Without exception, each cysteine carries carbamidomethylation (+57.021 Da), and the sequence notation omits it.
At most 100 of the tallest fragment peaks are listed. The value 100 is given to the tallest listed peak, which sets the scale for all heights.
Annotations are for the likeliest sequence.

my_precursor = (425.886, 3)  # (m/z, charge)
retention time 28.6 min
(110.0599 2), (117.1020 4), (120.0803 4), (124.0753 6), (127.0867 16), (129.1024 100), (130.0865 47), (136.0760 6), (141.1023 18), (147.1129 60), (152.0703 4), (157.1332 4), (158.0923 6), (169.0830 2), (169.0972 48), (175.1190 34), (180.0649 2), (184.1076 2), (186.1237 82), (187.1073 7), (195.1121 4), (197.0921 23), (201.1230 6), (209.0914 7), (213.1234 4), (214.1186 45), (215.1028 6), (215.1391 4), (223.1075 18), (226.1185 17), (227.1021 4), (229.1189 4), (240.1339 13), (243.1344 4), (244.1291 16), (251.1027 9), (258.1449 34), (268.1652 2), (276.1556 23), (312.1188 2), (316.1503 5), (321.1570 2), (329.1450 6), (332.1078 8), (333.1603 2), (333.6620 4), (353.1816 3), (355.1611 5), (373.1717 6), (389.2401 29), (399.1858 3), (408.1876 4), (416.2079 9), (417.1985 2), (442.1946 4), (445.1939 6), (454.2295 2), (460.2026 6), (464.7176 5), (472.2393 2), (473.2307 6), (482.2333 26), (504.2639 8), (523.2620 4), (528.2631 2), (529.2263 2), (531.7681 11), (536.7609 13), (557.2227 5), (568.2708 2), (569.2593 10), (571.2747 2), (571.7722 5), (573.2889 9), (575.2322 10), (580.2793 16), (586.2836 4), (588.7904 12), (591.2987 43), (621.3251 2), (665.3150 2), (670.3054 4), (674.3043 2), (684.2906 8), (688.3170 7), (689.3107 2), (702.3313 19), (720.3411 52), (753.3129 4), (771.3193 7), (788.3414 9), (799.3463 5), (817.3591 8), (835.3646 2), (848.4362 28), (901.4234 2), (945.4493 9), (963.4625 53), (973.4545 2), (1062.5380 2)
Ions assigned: y1+ +K at 147.11; y2+ +E at 276.16; y3+ +L at 389.24; y4+ +D at 504.26; y5+ +S at 591.30; y6+ +E at 720.34; y7+ +K at 848.44; y8+ +D at 963.46; y8++ at 482.23; y9+ +V at 1062.54; y9++ at 531.77; y10++ +N at 588.79; b2+ +VN at 214.12; y1-H2O+ at 129.10; y1-NH3+ at 130.09; y2-H2O+ at 258.14; y5-H2O+ at 573.29; y6-H2O+ at 702.33; y7-NH3++ at 416.21; y8-H2O+ at 945.45; y8-H2O++ at 473.23; y10-NH3++ at 580.28; b2-NH3+ at 197.09; a2+ at 186.12; internal VD-CO at 187.11; internal DL-CO at 201.12; internal VD at 215.10; internal LE-CO at 215.14; internal DL at 229.12; internal LE at 243.13; internal DK at 244.13; internal SDL at 316.15; internal NVD at 329.15; internal ESD at 332.11; internal DKE-H2O at 355.16; internal DKE at 373.17; internal ESDL at 445.19; internal DKES at 460.20; internal VDKE at 472.24
First choice: VNVDKESDLEK 99%
PTMs: none; Chemical formula: C53H90N14O22; Bonds covered: 10 of 10; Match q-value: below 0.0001; Source protein: Threonine dehydratase 2 biosynthetic, chloroplastic (TD2, P25306); Protein positions: 465-475; Observed mass: 1274.636 Da; Stretches of unproven order: none

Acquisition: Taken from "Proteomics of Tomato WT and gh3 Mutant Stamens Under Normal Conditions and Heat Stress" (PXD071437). Organism(s): Solanum lycopersicum. Sample conditions: strain: Micro-Tom; material: stamens from 10 mm floral buds. The proteins underwent trypsin digestion. Mass spectrometer: Q Exactive.